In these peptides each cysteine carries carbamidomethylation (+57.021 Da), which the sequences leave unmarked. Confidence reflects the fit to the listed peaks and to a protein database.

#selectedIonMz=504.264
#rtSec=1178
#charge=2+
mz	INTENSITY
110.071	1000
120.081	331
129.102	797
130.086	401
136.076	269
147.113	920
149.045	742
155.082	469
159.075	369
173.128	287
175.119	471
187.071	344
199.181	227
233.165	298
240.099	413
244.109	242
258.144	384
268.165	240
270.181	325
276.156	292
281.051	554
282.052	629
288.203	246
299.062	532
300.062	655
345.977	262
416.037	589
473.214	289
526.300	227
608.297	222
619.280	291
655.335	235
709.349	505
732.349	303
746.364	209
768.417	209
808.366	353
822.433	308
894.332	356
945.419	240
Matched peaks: 110.071 imm H; 129.102 y1-H2O; 130.086 y1-NH3; 147.113 y1; 240.099 b2; 258.144 y2-H2O; 276.156 y2; 526.300 y4; 619.280 b5; 655.335 y5; 768.417 y6
Candidate peptides:
- (pyro)-QQLEHLEK: very high, 99%
Bond coverage: 6 of 7 | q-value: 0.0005 | Protein's organism: Bos taurus | Measured neutral mass: 1006.513 Da

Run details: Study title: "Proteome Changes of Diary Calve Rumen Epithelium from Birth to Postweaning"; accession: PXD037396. organism=Bos taurus. Recorded for this sample: strain: Holstein; material: rumen epithelium. Enzyme: trypsin. Acquisition: HCD on Q Exactive HF.